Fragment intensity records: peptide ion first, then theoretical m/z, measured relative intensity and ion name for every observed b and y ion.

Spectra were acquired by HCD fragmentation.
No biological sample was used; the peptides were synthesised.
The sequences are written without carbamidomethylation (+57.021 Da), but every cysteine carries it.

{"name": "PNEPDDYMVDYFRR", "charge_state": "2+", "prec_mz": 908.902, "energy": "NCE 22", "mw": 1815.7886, "mz": [175.1190, 212.1030, 341.1456, 553.2253, 575.2791, 632.7926, 641.3518, 668.2522, 738.8325, 756.3787, 803.3538, 831.3156, 860.3752, 1149.5510, 1176.4514, 1264.5779, 1642.6842], "intensity": [19, 5, 12, 32, 19, 40, 100, 91, 80, 9, 10, 6, 9, 72, 59, 22, 9], "annotation": ["y1", "b2", "b3", "b5", "y8²⁺", "y9²⁺", "y4", "b6", "y11²⁺", "y5", "y12²⁺", "b7", "y13²⁺", "y8", "b10", "y9", "b13"]}

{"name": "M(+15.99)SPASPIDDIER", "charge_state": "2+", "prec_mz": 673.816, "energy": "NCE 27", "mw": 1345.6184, "mz": [175.1190, 235.0747, 304.1616, 332.1275, 403.1646, 417.2456, 429.2218, 472.7378, 490.1966, 532.2725, 556.7828, 600.2988, 647.2995, 760.3835, 857.4363, 944.4683, 1015.5055, 1112.5582, 1199.5902], "intensity": [3, 39, 2, 3, 8, 5, 5, 9, 9, 6, 100, 3, 6, 3, 64, 31, 10, 55, 4], "annotation": ["y1", "b2", "y2", "b3", "b4", "y3", "y7²⁺", "y8²⁺", "b5", "y4", "y10²⁺", "y11²⁺", "y5", "y6", "y7", "y8", "y9", "y10", "y11"]}

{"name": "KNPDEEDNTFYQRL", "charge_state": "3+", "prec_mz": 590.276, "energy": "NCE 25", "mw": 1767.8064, "mz": [132.1019, 243.1452, 288.2030, 290.1661, 357.1587, 363.7003, 414.2242, 414.6721, 416.2616, 455.2249, 471.2456, 471.6936, 522.2175, 579.3250, 584.2675, 595.7516, 713.3101, 726.3933, 763.8416, 819.3632, 827.4410, 941.4839, 942.3799, 1043.4276, 1190.4960], "intensity": [3, 6, 9, 9, 1, 14, 4, 2, 26, 4, 1, 4, 30, 100, 88, 2, 7, 51, 2, 2, 9, 2, 13, 14, 3], "annotation": ["y1", "b2", "y2", "y4²⁺", "b6²⁺", "y5²⁺", "y6²⁺", "b7²⁺", "y3", "b4", "y7²⁺", "b8²⁺", "b9²⁺", "y4", "b5", "b10²⁺", "b6", "y5", "y12²⁺", "b13²⁺", "y6", "y7", "b8", "b9", "b10"]}